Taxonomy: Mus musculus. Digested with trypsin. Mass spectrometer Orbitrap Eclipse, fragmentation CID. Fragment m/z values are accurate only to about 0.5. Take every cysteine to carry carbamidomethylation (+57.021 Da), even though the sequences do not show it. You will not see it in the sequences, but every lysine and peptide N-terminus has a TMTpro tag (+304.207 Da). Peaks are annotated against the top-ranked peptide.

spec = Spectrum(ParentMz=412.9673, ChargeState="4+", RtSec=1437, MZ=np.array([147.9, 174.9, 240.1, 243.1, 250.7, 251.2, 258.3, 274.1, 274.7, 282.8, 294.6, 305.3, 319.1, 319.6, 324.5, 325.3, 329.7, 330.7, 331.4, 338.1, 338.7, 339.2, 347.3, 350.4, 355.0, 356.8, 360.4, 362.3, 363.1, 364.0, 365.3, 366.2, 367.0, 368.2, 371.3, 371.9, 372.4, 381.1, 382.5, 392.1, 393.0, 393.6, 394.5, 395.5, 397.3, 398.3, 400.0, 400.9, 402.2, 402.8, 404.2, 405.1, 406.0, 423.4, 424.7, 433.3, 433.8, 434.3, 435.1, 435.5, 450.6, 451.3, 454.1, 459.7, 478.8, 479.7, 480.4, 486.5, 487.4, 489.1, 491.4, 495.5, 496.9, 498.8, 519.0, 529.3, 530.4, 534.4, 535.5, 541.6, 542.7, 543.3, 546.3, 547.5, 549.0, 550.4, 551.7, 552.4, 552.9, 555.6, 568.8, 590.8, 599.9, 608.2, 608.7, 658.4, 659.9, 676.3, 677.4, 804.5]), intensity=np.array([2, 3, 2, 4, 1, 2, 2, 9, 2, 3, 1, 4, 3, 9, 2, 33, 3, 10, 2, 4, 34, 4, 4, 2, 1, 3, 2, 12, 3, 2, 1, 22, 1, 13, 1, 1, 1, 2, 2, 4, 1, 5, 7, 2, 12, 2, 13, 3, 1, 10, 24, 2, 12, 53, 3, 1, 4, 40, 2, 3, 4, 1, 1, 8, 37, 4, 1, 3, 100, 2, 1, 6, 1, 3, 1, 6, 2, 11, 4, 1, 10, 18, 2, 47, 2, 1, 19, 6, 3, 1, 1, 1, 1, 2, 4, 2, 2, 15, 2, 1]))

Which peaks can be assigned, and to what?
m/z 546.3: y4
m/z 330.7: y5 2+ +N
m/z 366.2: y6 2+ +A
m/z 423.4: y7 2+ +N
m/z 487.4: y8 2+ +Q
m/z 325.3: y8 3+
m/z 551.7: y9 2+ +E
m/z 406.0: y10 3+ +L
m/z 434.3: b1 +E
m/z 547.5: b2 +L
m/z 676.3: b3 +E
m/z 402.8: b4 2+ +Q
m/z 459.7: b5 2+ +N
m/z 677.4: b3 13C

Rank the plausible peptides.
  ELEQNANHPHR | 0.99

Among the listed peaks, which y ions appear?
y4, y5, y6, y7, y8, y9 and y10.

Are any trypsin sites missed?
Zero missed sites.

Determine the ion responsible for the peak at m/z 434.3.
You are looking at b1 at m/z 434.3, which corresponds to the first residue (E), charge 1+.